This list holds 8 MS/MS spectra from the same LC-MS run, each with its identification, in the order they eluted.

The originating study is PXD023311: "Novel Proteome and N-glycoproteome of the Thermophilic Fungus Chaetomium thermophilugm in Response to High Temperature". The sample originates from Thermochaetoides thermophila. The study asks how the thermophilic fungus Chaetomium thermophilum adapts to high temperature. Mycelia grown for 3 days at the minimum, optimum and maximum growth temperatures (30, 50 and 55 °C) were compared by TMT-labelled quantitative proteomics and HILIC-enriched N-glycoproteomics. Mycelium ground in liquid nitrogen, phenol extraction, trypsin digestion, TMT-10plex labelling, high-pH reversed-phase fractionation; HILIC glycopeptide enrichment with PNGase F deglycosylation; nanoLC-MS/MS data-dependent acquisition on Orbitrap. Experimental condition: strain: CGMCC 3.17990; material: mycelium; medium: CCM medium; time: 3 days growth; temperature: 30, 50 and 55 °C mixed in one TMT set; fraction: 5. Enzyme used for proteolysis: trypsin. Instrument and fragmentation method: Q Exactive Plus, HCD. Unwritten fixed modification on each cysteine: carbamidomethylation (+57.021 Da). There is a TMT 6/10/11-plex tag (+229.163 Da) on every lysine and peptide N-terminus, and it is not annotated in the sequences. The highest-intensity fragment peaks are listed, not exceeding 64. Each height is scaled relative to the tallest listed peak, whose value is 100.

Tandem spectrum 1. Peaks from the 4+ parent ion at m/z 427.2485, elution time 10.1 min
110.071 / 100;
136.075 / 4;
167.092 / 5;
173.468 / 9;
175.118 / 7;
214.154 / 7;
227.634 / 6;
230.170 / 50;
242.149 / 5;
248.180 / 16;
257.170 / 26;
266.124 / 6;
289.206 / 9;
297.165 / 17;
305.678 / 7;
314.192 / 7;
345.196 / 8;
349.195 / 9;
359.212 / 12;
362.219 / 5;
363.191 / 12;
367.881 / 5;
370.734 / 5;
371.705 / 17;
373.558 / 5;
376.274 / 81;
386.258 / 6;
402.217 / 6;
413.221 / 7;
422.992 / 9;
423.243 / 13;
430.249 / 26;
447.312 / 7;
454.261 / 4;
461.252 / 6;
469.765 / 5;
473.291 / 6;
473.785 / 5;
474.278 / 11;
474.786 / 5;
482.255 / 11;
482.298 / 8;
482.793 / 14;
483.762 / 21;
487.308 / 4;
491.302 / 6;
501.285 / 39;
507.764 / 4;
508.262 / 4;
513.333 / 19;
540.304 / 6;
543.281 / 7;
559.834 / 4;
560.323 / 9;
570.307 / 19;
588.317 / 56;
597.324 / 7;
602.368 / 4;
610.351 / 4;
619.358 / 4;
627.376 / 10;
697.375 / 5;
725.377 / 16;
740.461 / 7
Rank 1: EAASHQLLNHK (confidence 0.99)
Interpreted peaks: [(376.274, "y1"), (513.333, "y2"), (257.170, "y2^2"), (627.376, "y3"), (314.192, "y3^2"), (740.461, "y4"), (370.734, "y4^2"), (491.302, "y6^2"), (559.834, "y7^2"), (373.558, "y7^3"), (359.212, "b1"), (430.249, "b2"), (501.285, "b3"), (588.317, "b4"), (725.377, "b5"), (363.191, "b5^2"), (483.762, "b7^2"), (540.304, "b8^2"), (597.324, "b9^2"), (610.351, "y3-NH3"), (305.678, "y3-NH3^2"), (362.219, "y4-NH3^2"), (482.793, "y6-NH3^2"), (570.307, "b4-H2O"), (473.291, "a3"), (560.323, "a4"), (422.992, "precursor-NH3^4"), (214.154, "int QL-CO"), (242.149, "int QL"), (266.124, "int HQ"), (110.071, "imm(H)"), (230.170, "whole tag"), (423.243, "precursor-NH3^4+i")]

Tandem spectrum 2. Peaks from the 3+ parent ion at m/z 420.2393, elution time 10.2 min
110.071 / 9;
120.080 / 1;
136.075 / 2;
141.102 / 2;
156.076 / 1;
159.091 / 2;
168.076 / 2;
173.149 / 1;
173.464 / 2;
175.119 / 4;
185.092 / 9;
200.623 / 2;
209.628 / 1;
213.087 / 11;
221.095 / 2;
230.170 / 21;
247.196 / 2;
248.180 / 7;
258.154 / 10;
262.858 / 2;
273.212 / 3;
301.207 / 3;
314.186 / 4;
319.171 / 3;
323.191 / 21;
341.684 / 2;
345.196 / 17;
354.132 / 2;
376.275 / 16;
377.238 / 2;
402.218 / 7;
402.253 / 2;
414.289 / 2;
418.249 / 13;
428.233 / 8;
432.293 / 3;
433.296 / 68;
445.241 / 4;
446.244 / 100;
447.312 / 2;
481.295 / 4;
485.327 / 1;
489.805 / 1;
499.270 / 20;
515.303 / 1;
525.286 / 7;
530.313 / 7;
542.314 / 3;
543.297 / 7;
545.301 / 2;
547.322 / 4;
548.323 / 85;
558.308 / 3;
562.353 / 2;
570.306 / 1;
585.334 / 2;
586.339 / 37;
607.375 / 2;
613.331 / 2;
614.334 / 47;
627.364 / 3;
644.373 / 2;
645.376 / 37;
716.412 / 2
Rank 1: DTPAPDGK (confidence 0.99)
Interpreted peaks: [(376.275, "y1"), (433.296, "y2"), (548.323, "y3"), (645.376, "y4"), (323.191, "y4^2"), (716.412, "y5"), (345.196, "b1"), (446.244, "b2"), (543.297, "b3"), (614.334, "b4"), (530.313, "y3-H2O"), (627.364, "y4-H2O"), (314.186, "y4-H2O^2"), (428.233, "b2-H2O"), (525.286, "b3-H2O"), (418.249, "a2"), (515.303, "a3"), (586.339, "a4"), (185.092, "int PD-CO"), (213.087, "int PD"), (230.170, "whole tag")]

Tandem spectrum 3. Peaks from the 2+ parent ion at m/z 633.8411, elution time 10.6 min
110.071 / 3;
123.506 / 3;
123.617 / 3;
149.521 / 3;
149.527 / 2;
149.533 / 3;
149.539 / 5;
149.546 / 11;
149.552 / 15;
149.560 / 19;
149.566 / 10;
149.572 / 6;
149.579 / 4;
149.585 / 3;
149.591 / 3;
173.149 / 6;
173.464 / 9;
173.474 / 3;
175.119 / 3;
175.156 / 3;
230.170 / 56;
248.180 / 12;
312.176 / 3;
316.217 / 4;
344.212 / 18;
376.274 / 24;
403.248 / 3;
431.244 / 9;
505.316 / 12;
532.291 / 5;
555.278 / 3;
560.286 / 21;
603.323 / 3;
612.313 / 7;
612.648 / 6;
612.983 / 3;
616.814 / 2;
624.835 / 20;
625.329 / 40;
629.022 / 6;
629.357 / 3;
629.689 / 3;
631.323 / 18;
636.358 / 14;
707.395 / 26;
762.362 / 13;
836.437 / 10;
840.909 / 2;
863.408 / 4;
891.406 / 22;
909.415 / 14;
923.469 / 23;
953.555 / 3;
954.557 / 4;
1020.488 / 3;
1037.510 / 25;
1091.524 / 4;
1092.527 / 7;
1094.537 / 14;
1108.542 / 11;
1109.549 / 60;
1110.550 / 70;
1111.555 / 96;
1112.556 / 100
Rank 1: NSEAMEK (confidence 0.99)
Interpreted peaks: [(376.274, "y1"), (505.316, "y2"), (636.358, "y3"), (707.395, "y4"), (836.437, "y5"), (923.469, "y6"), (344.212, "b1"), (431.244, "b2"), (560.286, "b3"), (631.323, "b4"), (762.362, "b5"), (891.406, "b6"), (316.217, "a1"), (403.248, "a2"), (532.291, "a3"), (863.408, "a6"), (624.835, "precursor-H2O^2"), (625.329, "precursor-NH3^2"), (230.170, "whole tag")]

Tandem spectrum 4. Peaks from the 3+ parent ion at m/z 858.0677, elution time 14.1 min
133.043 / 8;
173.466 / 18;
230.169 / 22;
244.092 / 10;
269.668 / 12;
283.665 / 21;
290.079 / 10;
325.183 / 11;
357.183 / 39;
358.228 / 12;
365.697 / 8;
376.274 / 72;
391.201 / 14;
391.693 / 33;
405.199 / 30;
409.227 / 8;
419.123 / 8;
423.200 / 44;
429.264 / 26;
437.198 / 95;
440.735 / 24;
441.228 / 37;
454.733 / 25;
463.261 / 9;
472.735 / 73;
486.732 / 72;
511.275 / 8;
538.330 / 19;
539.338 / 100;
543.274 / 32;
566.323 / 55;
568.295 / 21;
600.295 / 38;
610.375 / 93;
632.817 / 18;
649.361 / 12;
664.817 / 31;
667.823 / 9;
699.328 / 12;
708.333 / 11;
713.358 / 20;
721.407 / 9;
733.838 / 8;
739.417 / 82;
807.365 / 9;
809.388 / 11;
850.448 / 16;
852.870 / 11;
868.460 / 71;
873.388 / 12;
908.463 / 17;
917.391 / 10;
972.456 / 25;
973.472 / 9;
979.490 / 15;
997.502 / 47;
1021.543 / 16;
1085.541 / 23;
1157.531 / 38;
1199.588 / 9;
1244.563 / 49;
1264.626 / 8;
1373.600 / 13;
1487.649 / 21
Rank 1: QAHM(+15.99)CVLNESCEEEAYK (confidence 0.99)
Interpreted peaks: [(376.274, "y1"), (539.338, "y2"), (610.375, "y3"), (739.417, "y4"), (868.460, "y5"), (997.502, "y6"), (1157.531, "y7"), (1244.563, "y8"), (1373.600, "y9"), (1487.649, "y10"), (358.228, "b1"), (429.264, "b2"), (566.323, "b3"), (283.665, "b3^2"), (713.358, "b4"), (357.183, "b4^2"), (873.388, "b5"), (437.198, "b5^2"), (972.456, "b6"), (486.732, "b6^2"), (1085.541, "b7"), (543.274, "b7^2"), (1199.588, "b8"), (600.295, "b8^2"), (664.817, "b9^2"), (708.333, "b10^2"), (852.870, "b12^2"), (917.391, "b13^2"), (721.407, "y4-H2O"), (850.448, "y5-H2O"), (979.490, "y6-H2O"), (649.361, "b4-CH4SO"), (809.388, "b5-CH4SO"), (908.463, "b6-CH4SO"), (1021.543, "b7-CH4SO"), (1264.626, "b9-CH4SO"), (699.328, "b10-H2O^2"), (538.330, "a3"), (244.092, "int NE"), (290.079, "int CE"), (419.123, "int CEE"), (133.043, "imm(C(cam))"), (230.169, "whole tag")]

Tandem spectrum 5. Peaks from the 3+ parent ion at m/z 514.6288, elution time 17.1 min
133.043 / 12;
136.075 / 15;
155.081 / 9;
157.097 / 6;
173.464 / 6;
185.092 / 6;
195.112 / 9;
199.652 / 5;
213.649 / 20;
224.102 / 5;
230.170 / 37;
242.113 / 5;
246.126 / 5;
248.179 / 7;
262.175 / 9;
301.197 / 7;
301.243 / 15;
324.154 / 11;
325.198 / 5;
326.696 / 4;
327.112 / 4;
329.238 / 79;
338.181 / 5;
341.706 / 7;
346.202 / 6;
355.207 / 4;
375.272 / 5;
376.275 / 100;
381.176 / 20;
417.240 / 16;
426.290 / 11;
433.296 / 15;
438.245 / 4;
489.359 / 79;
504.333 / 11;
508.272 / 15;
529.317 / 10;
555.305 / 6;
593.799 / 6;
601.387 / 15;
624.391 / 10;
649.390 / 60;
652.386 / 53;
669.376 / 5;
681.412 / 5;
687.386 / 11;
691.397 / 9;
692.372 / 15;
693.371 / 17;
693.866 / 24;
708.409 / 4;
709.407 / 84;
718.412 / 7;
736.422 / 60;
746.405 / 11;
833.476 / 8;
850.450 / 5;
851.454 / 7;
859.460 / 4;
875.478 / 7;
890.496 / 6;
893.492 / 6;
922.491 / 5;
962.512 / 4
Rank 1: VPPEGPSCLK (confidence 0.99)
Interpreted peaks: [(376.275, "y1"), (489.359, "y2"), (649.390, "y3"), (325.198, "y3^2"), (736.422, "y4"), (833.476, "y5"), (417.240, "y5^2"), (890.496, "y6"), (329.238, "b1"), (426.290, "b2"), (652.386, "b4"), (709.407, "b5"), (893.492, "b7"), (718.412, "y4-H2O"), (691.397, "b5-H2O"), (875.478, "b7-H2O"), (301.243, "a1"), (624.391, "a4"), (681.412, "a5"), (155.081, "int GP"), (157.097, "int PS-CO"), (185.092, "int PS"), (195.112, "int PP"), (224.102, "int GPS-H2O"), (242.113, "int GPS"), (324.154, "int PPE"), (381.176, "int PPEG"), (133.043, "imm(C(cam))"), (230.170, "whole tag")]

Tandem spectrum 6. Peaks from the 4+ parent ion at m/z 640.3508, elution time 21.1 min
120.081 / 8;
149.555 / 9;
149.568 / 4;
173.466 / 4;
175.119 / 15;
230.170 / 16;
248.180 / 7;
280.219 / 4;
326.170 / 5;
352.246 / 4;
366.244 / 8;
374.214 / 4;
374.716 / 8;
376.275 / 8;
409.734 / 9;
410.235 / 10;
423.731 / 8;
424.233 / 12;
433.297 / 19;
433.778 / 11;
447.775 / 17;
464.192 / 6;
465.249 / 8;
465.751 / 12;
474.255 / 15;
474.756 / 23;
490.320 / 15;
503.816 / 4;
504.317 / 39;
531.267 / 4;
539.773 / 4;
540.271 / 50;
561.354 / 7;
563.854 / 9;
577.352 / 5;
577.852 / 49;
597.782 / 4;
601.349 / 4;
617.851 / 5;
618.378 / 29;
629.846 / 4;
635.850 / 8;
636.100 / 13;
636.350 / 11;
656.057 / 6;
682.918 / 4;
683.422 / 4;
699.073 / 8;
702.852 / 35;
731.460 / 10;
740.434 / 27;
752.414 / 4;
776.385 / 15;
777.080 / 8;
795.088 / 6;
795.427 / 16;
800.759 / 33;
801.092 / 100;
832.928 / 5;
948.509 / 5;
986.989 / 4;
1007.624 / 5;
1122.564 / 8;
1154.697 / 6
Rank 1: KGSYLFPIDEKECER (confidence 0.99)
Interpreted peaks: [(175.119, "y1"), (464.192, "y3"), (540.271, "y6^2"), (597.782, "y7^2"), (702.852, "y9^2"), (776.385, "y10^2"), (832.928, "y11^2"), (366.244, "b3^2"), (447.775, "b4^2"), (1007.624, "b5"), (504.317, "b5^2"), (1154.697, "b6"), (577.852, "b6^2"), (682.918, "b8^2"), (740.434, "b9^2"), (656.057, "b11^3"), (699.073, "b12^3"), (752.414, "b13^3"), (795.427, "b14^3"), (531.267, "y6-H2O^2"), (635.850, "precursor-H2O^4"), (636.100, "precursor-NH3^4"), (326.170, "int PID"), (120.081, "imm(F)"), (230.170, "whole tag"), (636.350, "precursor-NH3^4+i"), (683.422, "b8^2+i")]

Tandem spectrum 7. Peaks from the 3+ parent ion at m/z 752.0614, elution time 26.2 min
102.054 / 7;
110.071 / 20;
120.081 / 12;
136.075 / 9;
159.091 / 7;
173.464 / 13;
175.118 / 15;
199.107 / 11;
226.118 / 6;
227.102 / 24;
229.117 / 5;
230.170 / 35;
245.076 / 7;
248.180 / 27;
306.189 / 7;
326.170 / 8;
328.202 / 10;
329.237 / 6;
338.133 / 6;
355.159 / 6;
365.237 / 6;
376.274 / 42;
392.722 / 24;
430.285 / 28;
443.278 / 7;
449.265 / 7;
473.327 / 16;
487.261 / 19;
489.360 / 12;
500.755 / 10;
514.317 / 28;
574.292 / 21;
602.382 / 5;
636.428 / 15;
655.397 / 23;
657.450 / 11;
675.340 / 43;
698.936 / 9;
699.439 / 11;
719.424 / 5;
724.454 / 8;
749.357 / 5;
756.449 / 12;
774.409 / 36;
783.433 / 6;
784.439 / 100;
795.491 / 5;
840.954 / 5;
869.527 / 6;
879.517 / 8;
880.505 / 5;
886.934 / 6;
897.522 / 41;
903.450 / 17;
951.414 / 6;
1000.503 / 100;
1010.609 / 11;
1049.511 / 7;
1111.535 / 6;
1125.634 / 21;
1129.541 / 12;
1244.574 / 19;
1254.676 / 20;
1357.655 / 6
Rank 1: VTPQELLDEPEVTSPTNR (confidence 0.99)
Interpreted peaks: [(175.118, "y1"), (487.261, "y4"), (574.292, "y5"), (675.340, "y6"), (774.409, "y7"), (903.450, "y8"), (1000.503, "y9"), (500.755, "y9^2"), (1129.541, "y10"), (1244.574, "y11"), (1357.655, "y12"), (329.237, "b1"), (430.285, "b2"), (655.397, "b4"), (784.439, "b5"), (897.522, "b6"), (1010.609, "b7"), (1125.634, "b8"), (1254.676, "b9"), (1111.535, "y10-H2O"), (879.517, "b6-H2O"), (756.449, "a5"), (869.527, "a6"), (199.107, "int TP"), (226.118, "int PQ"), (227.102, "int EP"), (229.117, "int LD"), (245.076, "int DE"), (326.170, "int PEV"), (355.159, "int PQE"), (102.054, "imm(E)"), (230.170, "whole tag")]

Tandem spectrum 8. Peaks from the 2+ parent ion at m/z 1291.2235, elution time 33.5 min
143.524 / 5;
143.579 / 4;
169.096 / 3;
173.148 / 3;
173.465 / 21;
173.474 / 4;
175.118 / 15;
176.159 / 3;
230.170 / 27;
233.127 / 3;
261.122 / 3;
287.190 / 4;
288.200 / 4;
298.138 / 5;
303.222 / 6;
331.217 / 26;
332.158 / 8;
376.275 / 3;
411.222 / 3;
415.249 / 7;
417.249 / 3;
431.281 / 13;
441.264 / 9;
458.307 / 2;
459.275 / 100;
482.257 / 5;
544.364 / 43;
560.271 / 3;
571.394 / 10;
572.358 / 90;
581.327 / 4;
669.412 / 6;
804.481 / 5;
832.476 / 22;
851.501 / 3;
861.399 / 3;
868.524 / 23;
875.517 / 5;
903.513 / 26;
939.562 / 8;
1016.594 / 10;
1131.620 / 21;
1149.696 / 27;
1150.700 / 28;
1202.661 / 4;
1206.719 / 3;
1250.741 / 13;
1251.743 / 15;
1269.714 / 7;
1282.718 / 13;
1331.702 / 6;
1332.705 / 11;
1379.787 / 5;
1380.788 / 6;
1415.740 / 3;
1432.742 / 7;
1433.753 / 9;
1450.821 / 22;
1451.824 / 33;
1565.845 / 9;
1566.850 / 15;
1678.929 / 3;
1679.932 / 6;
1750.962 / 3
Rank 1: TQLPYAIDAETPLAPAELAVLR (confidence 0.99)
Interpreted peaks: [(175.118, "y1"), (288.200, "y2"), (458.307, "y4"), (571.394, "y5"), (868.524, "y8"), (939.562, "y9"), (1149.696, "y11"), (1250.741, "y12"), (1379.787, "y13"), (1450.821, "y14"), (1565.845, "y15"), (1678.929, "y16"), (331.217, "b1"), (459.275, "b2"), (572.358, "b3"), (669.412, "b4"), (832.476, "b5"), (903.513, "b6"), (1016.594, "b7"), (1131.620, "b8"), (1202.661, "b9"), (1331.702, "b10"), (1432.742, "b11"), (851.501, "y8-NH3"), (441.264, "b2-H2O"), (303.222, "a1"), (431.281, "a2"), (544.364, "a3"), (804.481, "a5"), (875.517, "a6"), (1282.718, "precursor-NH3^2"), (169.096, "int AP"), (233.127, "int PY-CO"), (261.122, "int PY"), (298.138, "int PAE"), (332.158, "int PYA"), (411.222, "int PAEL"), (482.257, "int PAELA"), (560.271, "int PYAID"), (581.327, "int PAELAV"), (230.170, "whole tag"), (1150.700, "y11+i"), (1251.743, "y12+i"), (1380.788, "y13+i"), (1433.753, "b11+i"), (1451.824, "y14+i"), (1566.850, "y15+i"), (1679.932, "y16+i")]